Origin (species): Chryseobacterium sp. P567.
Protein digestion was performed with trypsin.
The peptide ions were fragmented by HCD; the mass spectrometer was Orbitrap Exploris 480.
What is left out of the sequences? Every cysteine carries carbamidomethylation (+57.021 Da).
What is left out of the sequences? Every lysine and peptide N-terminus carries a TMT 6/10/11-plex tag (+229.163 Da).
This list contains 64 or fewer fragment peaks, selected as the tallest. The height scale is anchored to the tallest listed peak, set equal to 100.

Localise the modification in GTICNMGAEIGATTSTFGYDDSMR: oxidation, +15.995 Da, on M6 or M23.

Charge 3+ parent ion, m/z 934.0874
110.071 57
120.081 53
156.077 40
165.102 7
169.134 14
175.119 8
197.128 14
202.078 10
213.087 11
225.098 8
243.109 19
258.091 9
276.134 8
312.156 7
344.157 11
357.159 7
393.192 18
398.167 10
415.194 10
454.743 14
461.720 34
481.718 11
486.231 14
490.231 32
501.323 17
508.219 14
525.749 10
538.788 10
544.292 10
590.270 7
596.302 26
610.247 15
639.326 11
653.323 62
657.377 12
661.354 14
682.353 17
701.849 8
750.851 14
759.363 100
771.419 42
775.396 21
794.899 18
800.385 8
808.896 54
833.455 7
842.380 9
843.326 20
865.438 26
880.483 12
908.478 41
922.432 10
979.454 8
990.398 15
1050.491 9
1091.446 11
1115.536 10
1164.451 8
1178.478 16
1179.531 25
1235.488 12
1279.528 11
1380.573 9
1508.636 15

Placement on M6 fits y3 at 393.192, y7 at 843.326 and b9 at 1179.531; placement on M23 does not. The site turns out to be M6: GTICNM(+15.99)GAEIGATTSTFGYDDSMR.

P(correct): 99%
Fragment ions: 175.119 -> y1, 393.192 -> y3, 508.219 -> y4, 843.326 -> y7, 990.398 -> y8, 1091.446 -> y9, 1178.478 -> y10, 1279.528 -> y11, 1380.573 -> y12, 1508.636 -> y14, 501.323 -> b3, 661.354 -> b4, 775.396 -> b5, 922.432 -> b6, 979.454 -> b7, 1050.491 -> b8, 1179.531 -> b9, 1115.536 -> b9-64, 120.081 -> imm F